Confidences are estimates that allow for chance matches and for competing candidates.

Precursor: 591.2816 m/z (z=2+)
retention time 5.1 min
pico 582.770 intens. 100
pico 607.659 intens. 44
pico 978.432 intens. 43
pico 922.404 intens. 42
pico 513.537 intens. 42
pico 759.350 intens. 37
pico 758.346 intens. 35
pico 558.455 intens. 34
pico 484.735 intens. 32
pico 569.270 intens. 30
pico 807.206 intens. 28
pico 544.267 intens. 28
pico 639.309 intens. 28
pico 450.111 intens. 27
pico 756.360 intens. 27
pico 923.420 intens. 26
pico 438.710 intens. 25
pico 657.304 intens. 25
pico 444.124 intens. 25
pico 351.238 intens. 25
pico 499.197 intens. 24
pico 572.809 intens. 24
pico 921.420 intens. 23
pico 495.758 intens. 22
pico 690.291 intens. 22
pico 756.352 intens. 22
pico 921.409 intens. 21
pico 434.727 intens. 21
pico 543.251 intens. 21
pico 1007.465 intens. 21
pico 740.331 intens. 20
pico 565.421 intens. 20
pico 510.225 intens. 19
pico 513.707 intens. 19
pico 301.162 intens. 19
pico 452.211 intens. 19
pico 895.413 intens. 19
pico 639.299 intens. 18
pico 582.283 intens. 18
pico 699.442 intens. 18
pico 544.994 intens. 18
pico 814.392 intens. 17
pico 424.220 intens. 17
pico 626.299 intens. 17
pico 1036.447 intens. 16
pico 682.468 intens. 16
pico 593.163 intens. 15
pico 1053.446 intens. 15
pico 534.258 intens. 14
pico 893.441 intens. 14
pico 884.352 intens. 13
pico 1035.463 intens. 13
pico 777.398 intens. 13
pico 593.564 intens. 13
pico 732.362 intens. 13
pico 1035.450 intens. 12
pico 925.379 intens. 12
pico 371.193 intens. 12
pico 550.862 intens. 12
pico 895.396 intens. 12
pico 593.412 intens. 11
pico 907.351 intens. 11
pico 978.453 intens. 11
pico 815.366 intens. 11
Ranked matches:
- VDRGDNTYGGK | 99%
Modifications: none
Calculated mass: 1180.5473 Da
Precursor mass error: +1.2 ppm
Cleavages seen: 6 of 10
Taxon: Mus musculus
Precursor neutral mass: 1180.549 Da
Ions assigned: 424.220 is y4 | 639.309 is y6 | 543.251 is b5 | 657.304 is b6 | 758.346 is b7 | 921.409 is b8 | 978.432 is b9 | 1035.450 is b10 | 740.331 is b7-H2O | 582.283 is parent-H2O++ | 582.770 is parent-NH3++

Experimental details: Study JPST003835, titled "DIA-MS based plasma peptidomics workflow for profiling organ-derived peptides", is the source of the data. Biological source: Mus musculus. Conditions of this sample: material: liver; extract: endogenous peptide extract. Undigested sample; no protease applied. Acquisition was done on timsTOF HT.